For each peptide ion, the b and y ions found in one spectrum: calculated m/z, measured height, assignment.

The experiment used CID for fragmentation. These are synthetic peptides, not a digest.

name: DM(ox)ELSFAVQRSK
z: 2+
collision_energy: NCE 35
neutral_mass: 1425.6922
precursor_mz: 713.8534
mz: [922.5105, 656.3399, 518.3009, 518.3045, 835.4785, 688.4100, 617.3729, 392.1122, 1035.5946, 390.2459, 582.8222, 263.0696, 1164.6372, 505.1963, 810.3339, 592.2283, 1193.5619, 909.4022, 1280.5940, 640.8006, 461.7589, 597.2846, 234.1448, 418.2429, 1037.4608, 739.2967]
h: [100, 84, 71, 71, 58, 57, 41, 25, 25, 23, 20, 13, 13, 12, 9, 7, 7, 6, 5, 5, 5, 4, 4, 3, 3, 2]
assignment: ["y8", "y11²⁺", "y9²⁺", "y4", "y7", "y6", "y5", "b3", "y9", "y3", "y10²⁺", "b2", "y10", "b4", "b7", "b5", "b10", "b8", "b11", "b11²⁺", "y8²⁺", "b10²⁺", "y2", "y7²⁺", "b9", "b6"]

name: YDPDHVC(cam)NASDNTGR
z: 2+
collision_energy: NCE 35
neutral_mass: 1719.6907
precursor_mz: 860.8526
mz: [721.8075, 994.4007, 615.7676, 1093.4691, 727.3046, 834.3701, 447.2310, 649.2900, 1274.4742, 1072.4153, 720.3271, 1230.5280, 779.3210, 628.2361, 673.2811, 376.1503, 1442.6077, 887.3352, 1001.3782, 562.2579, 580.2273, 491.1772, 745.2861, 1546.5863, 1388.5172, 333.1881, 547.2382, 501.1927, 279.0975, 444.1713]
h: [100, 21, 17, 14, 12, 8, 7, 6, 5, 5, 4, 4, 4, 4, 3, 2, 2, 1, 1, 1, 1, 1, 1, 1, 1, 1, 1, 1, 1, 1]
assignment: ["y13²⁺", "y9", "y11²⁺", "y10", "b6", "y8", "y4", "y6", "b11", "b9", "y7", "y11", "y14²⁺", "b5", "y12²⁺", "b3", "y13", "b7", "b8", "y5", "b10²⁺", "b4", "b13²⁺", "b14", "b12", "y3", "y10²⁺", "b8²⁺", "b2", "b7²⁺"]

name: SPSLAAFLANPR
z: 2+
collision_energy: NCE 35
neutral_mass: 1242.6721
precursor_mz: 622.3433
mz: [386.2146, 858.4720, 859.4785, 788.4413, 457.2518, 717.4042, 972.5149, 972.5625, 570.3358, 272.1241, 272.1717, 787.4349, 527.2824, 674.3508, 456.2453, 385.2082, 1059.5946, 578.8273, 530.3009, 1069.5676, 185.0921, 359.2057, 175.1190, 430.2429, 486.7849, 1156.6473]
h: [100, 82, 82, 78, 72, 69, 51, 51, 47, 44, 44, 38, 29, 23, 23, 8, 7, 5, 3, 2, 2, 1, 1, 1, 1, 1]
assignment: ["y3", "b9", "y8", "y7", "y4", "y6", "b10", "y9", "y5", "b3", "y2", "b8", "b6", "b7", "b5", "b4", "y10", "y11²⁺", "y10²⁺", "b11", "b2", "y6²⁺", "y1", "y8²⁺", "y9²⁺", "y11"]

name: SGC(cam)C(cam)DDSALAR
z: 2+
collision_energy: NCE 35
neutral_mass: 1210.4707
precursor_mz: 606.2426
mz: [534.2159, 907.3938, 747.3632, 517.3093, 580.1490, 632.3362, 246.1561, 359.2401, 305.0914, 966.3292, 695.1760, 430.2773, 1037.3663, 374.1852, 853.2451, 782.2080, 465.1221, 175.1190, 454.2005, 1067.4244, 259.1583, 316.6718]
h: [100, 66, 29, 23, 18, 18, 18, 13, 13, 11, 10, 9, 8, 7, 7, 6, 6, 4, 3, 1, 1, 1]
assignment: ["y9²⁺", "y8", "y7", "y5", "b5", "y6", "y2", "y3", "b3", "b9", "b6", "y4", "b10", "y7²⁺", "b8", "b7", "b4", "y1", "y8²⁺", "y9", "y5²⁺", "y6²⁺"]

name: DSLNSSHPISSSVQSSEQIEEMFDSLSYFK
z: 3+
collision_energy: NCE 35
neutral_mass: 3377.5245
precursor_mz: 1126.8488
mz: [992.4664, 1395.6136, 1006.4880, 1266.5710, 859.4196, 544.2766, 1056.9877, 1137.5286, 935.9243, 1508.6978, 744.3926, 1311.6176, 1439.6761, 951.4531, 1361.5929, 926.9191, 657.3607, 1636.7563, 457.2445, 1742.7827, 970.4351, 1214.5466, 1526.7081, 871.8950, 1212.5491, 1319.6151, 1532.1980, 1852.8309, 1613.7401, 1939.8630, 763.8577, 720.3417, 656.3124, 1765.7990, 1983.9254, 741.3162, 698.3105, 818.8818, 1083.9987, 883.4031, 517.2253, 1431.6605, 1588.7401, 1475.1765, 1127.5146, 430.1932, 430.2134, 633.7892, 1388.1445, 1632.2561, 838.3690, 604.2573, 606.7782]
h: [100, 98, 74, 57, 54, 42, 41, 37, 36, 32, 27, 22, 22, 20, 18, 18, 17, 13, 12, 11, 9, 9, 8, 7, 6, 6, 6, 6, 6, 4, 4, 4, 4, 4, 4, 4, 3, 3, 2, 2, 2, 2, 2, 1, 1, 1, 1, 1, 1, 1, 1, 1, 1]
assignment: ["b19²⁺", "y11", "y8", "y10", "y7", "y4", "b20²⁺", "y9", "b18²⁺", "y12", "y6", "b13", "b14", "b9", "b25²⁺", "y15²⁺", "y5", "y13", "y3", "b17", "y16²⁺", "y21²⁺", "b15", "b17²⁺", "b12", "y23²⁺", "y27²⁺", "y15", "b16", "y16", "b15²⁺", "b14²⁺", "b13²⁺", "y14", "b19", "b7", "y11²⁺", "y13²⁺", "y18²⁺", "y14²⁺", "b5", "y25²⁺", "y28²⁺", "y26²⁺", "y19²⁺", "b4", "y7²⁺", "y10²⁺", "y24²⁺", "y29²⁺", "b8", "b6", "b12²⁺"]

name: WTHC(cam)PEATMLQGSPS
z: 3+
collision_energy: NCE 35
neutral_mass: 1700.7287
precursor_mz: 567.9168
mz: [707.8081, 557.7259, 288.1343, 492.2056, 441.6818, 614.2679, 678.2972, 406.1632, 882.3563, 811.3192, 983.4040, 719.3392, 798.8503, 425.1932, 588.2988, 585.2238, 758.3320, 706.8079, 475.2147, 341.6419, 820.3869, 203.1026, 347.1561, 213.1002, 1114.4445, 290.1347, 891.4241, 682.2766, 293.1155, 1227.5286, 1020.4666, 1277.5500]
h: [100, 23, 14, 12, 9, 5, 5, 5, 3, 2, 2, 2, 1, 1, 1, 1, 1, 1, 1, 1, 1, 1, 1, 1, 1, 1, 1, 1, 1, 1, 1, 1]
assignment: ["y13²⁺", "b9²⁺", "b2", "b8²⁺", "b7²⁺", "b10²⁺", "b11²⁺", "b6²⁺", "b7", "b6", "b8", "y7", "b14²⁺", "b3", "y6", "b4", "y14²⁺", "b12²⁺", "y5", "b5²⁺", "y8", "y2", "y4", "b3²⁺", "b9", "y3", "y9", "b5", "b4²⁺", "b10", "y10", "y12"]

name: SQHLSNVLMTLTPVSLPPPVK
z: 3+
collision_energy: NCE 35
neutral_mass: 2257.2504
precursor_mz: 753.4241
mz: [933.5768, 909.9927, 796.4782, 537.3395, 861.4664, 663.3477, 1034.6245, 467.2920, 612.8239, 737.4556, 1056.5797, 650.4236, 517.8159, 804.9243, 556.2819, 711.8741, 667.3158, 1325.6882, 624.8817, 1007.0455, 440.2378, 440.2867, 879.4683, 836.5240, 1224.6405, 958.5192, 505.7580, 1010.5088, 466.2408, 853.4997, 746.9440, 690.4020, 1147.7085, 897.0157, 574.3579, 353.1568, 1086.1165, 766.3842, 1248.7562, 553.2729, 1111.5564, 761.4083, 343.2340, 334.1616, 953.5577, 269.1734, 246.1812, 277.1401, 1379.7966, 216.0979, 369.2314]
h: [100, 85, 69, 67, 59, 49, 43, 31, 30, 29, 23, 20, 16, 15, 13, 13, 11, 10, 9, 9, 9, 9, 8, 6, 6, 6, 6, 6, 5, 5, 4, 4, 4, 4, 3, 3, 3, 3, 3, 2, 2, 2, 2, 1, 1, 1, 1, 1, 1, 1, 1]
assignment: ["y9", "b17²⁺", "y15²⁺", "y5", "b16²⁺", "b12²⁺", "y10", "y9²⁺", "b11²⁺", "y7", "b20²⁺", "y6", "y10²⁺", "b15²⁺", "b10²⁺", "b13²⁺", "b6", "b12", "y12²⁺", "b19²⁺", "b8²⁺", "y4", "b8", "y8", "b11", "b18²⁺", "b9²⁺", "b9", "b4", "y16²⁺", "y14²⁺", "y13²⁺", "y11", "y17²⁺", "y11²⁺", "b3", "y20²⁺", "b7", "y12", "b5", "b10", "b14²⁺", "y3", "b6²⁺", "y18²⁺", "y5²⁺", "y2", "b5²⁺", "y13", "b2", "y7²⁺"]